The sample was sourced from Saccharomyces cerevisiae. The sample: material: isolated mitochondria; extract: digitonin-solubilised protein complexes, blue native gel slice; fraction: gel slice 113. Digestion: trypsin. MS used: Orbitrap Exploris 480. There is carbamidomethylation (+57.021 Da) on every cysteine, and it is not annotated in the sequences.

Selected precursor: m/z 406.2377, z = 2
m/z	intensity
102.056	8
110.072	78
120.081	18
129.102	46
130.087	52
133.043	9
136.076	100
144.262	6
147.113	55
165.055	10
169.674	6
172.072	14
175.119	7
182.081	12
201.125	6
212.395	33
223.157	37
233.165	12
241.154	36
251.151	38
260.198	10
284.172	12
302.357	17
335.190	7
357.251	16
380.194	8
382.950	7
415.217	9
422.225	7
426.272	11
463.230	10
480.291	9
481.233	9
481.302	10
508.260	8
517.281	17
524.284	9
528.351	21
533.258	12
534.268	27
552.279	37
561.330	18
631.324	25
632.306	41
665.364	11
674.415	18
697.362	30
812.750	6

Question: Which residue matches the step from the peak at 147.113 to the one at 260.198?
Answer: The spacing of 113.085 matches leucine or isoleucine (L/I), whose residue mass is 113.084.

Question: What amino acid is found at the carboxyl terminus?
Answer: Lysine [K].

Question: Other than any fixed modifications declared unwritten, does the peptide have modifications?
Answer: None to report.

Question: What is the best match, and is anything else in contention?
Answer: HIETAIK (99%)

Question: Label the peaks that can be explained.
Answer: 110.072 imm H | 147.113 y1 | 130.087 y1-NH3 | 129.102 y1-H2O | 251.151 b2 | 552.279 b5 | 223.157 a2 | 534.268 b5-H2O | 561.330 y5 | 674.415 y6 | 665.364 b6 | 260.198 y2 | 463.230 b4-H2O | 415.217 IETA internal | 524.284 a5 | 380.194 b3 | 102.056 imm E

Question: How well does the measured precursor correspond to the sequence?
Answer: +1.1 ppm, based on a calculated m/z of 406.2373.

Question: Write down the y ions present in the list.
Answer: y1, y2, y5 and y6.

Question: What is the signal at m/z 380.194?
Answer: The ion b3 accounts for m/z 380.194: the first 3 residues (HIE), charge 1+.

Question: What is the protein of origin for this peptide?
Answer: Cargo-transport protein YPP1 (YPP1, P46951), residues 506 to 512.